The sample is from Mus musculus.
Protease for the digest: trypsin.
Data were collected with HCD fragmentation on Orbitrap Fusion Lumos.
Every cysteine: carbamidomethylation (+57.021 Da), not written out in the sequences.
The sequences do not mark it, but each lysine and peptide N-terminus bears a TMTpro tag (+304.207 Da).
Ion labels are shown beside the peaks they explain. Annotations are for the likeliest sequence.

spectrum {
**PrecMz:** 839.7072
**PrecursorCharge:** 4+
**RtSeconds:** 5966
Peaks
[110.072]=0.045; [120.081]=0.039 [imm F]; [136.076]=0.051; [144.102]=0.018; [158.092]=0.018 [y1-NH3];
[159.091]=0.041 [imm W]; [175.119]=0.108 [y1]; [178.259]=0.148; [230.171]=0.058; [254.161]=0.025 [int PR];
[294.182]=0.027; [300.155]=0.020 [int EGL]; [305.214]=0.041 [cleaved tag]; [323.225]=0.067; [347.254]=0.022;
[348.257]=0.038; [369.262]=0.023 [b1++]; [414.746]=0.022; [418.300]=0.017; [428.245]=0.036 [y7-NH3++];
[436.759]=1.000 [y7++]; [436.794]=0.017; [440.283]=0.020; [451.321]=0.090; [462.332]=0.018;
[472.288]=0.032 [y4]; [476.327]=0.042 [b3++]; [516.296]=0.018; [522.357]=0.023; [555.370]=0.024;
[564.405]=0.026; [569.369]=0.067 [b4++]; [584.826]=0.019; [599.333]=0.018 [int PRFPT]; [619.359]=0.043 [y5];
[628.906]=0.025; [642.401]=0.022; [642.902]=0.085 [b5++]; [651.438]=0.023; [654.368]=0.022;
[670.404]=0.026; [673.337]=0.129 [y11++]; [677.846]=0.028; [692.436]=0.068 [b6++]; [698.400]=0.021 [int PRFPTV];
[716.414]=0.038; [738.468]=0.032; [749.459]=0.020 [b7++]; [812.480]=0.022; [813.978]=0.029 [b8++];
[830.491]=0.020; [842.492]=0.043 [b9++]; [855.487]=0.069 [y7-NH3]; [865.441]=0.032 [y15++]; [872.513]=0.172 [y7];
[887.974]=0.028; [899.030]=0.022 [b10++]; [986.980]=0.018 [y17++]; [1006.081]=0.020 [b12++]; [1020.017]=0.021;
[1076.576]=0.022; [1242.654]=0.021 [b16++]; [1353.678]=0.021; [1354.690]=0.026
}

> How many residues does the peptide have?
Residues: 23.

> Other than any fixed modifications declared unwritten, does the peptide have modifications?
No, none to report.

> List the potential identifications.
KLTWFVNEGLVDGWDDPRFPTVR
Match confidence: 99%

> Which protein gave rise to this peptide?
Bifunctional glutamate/proline--tRNA ligase (Eprs1, Q8CGC7), residues 437 to 459.

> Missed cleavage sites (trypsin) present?
2 altogether: after K1 and R18.

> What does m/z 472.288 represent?
m/z 472.288 is due to y4, that is, the last 4 residues (PTVR), charge 1+.